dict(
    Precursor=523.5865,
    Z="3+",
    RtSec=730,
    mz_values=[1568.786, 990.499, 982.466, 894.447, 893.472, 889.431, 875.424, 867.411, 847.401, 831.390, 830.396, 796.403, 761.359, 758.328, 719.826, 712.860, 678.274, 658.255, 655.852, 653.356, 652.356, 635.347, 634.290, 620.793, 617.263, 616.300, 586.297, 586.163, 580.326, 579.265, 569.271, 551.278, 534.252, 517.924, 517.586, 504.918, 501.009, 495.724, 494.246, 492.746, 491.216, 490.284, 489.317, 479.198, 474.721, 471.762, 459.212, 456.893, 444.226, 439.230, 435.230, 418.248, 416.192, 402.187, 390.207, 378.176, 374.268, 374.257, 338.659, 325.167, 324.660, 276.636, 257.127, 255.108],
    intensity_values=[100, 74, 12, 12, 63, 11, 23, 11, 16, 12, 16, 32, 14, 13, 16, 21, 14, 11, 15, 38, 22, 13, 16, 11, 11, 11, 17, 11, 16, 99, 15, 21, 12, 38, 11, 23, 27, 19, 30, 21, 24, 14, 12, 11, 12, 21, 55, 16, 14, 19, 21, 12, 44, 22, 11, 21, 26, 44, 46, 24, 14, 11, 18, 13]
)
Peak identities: 374.257 y3+, 652.356 y5+, 796.403 y7+, 893.472 y8+, 990.499 y9+, 712.860 y12++, 416.192 b4+, 579.265 b5+, 338.659 b6++, 830.396 b8+, 459.212 b9++, 378.176 b7-H2O++, 517.586 precursor-H2O+++, 517.924 precursor-NH3+++, 617.263 int(PPGSYD)
Possible peptides: {"GSDRYPPGSYDKAR": 0.99}
Modified residues: none; Chemical formula: C67H101N21O23; Calculated monoisotopic mass: 1567.7379 Da; Precursor mass error: -0.2 ppm; Intensity explained: 40%; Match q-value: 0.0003; Precursor neutral mass: 1567.738 Da

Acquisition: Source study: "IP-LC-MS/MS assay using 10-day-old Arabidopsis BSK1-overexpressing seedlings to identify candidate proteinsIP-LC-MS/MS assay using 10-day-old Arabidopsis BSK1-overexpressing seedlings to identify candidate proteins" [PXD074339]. Sample: Arabidopsis thaliana. Conditions of this sample: material: seedlings; time: 10 days; extract: anti-GFP immunoprecipitation. Digested with trypsin. Instrument used: timsTOF Pro. Fragmentation used: CID.